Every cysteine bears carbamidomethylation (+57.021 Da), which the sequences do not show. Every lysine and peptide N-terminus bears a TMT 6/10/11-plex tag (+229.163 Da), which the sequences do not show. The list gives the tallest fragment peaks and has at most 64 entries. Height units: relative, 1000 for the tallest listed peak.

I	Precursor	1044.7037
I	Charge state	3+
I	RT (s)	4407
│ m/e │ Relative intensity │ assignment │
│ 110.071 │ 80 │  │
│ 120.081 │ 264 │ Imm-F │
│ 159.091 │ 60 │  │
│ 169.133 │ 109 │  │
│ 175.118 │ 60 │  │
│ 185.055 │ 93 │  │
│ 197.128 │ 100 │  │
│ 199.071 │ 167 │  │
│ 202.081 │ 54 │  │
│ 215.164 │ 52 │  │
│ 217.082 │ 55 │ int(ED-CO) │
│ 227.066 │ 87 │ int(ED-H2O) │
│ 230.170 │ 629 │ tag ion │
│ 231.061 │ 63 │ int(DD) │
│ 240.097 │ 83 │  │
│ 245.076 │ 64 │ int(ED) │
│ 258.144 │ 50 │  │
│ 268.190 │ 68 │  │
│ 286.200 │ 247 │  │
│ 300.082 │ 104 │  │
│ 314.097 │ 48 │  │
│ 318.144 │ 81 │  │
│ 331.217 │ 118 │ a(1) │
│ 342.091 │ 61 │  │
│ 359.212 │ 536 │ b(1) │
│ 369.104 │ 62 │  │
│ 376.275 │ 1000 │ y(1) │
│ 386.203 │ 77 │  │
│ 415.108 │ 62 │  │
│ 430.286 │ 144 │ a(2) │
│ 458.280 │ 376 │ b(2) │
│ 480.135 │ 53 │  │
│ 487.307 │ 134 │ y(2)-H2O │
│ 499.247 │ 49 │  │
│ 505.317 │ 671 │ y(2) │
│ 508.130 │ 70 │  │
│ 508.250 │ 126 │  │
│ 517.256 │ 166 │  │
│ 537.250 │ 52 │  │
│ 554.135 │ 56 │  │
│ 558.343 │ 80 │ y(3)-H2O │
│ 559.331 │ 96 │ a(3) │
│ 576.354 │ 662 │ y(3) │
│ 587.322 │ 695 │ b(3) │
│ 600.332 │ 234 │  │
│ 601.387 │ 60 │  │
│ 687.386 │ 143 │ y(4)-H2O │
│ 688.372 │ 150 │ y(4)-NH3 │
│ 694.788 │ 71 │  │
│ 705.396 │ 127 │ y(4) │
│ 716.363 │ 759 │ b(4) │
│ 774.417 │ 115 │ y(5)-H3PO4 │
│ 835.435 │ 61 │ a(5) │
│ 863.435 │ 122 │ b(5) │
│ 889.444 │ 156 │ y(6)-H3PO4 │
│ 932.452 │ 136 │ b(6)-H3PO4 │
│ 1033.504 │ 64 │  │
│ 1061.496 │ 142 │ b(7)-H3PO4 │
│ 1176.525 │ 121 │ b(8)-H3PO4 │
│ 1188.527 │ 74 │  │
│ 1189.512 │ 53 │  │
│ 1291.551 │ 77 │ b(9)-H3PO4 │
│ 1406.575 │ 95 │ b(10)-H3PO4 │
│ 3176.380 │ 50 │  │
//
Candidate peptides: {"EVEEFS[+79.9663]EDDDEDDS[+79.9663]DDS[+79.9663]EAEK": "confident"}
Modified residues: phosphorylation on S6, phosphorylation on S14 and phosphorylation on S17 | Precursor mass error: +0.7 ppm | Matched intensity: 73% | Backbone bonds with an ion: 9 of 20 | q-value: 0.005 | Precursor neutral mass: 3131.089 Da | Order taken from the database: S6-S17

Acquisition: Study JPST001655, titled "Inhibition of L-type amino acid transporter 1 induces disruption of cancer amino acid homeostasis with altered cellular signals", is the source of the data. This one is from Homo sapiens. Experimental condition: material: biliary tract cancer cells; strain: KKU-100; time: 15 min; extract: Fe(III)-IMAC phosphopeptide enrichment. Enzyme used for proteolysis: trypsin. The mass spectrometer was Q Exactive.